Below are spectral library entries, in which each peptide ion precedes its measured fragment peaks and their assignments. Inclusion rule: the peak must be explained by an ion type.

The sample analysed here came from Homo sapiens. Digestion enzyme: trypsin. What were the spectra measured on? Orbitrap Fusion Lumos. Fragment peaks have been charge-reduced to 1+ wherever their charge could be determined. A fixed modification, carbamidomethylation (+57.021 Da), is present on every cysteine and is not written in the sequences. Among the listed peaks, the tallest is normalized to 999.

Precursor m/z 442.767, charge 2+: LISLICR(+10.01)
pk 173.129 27 int(IS-CO)
pk 185.128 38 y1
pk 199.181 333 a2
pk 201.124 25 int(IS)
pk 227.176 66 b2
pk 296.197 19 b3-H2O
pk 314.207 13 b3
pk 345.159 15 y2
pk 458.243 65 y3
pk 571.327 65 y4
pk 640.344 13 y5-H2O
pk 658.359 999 y5
pk 771.445 79 y6
Conf.: 99%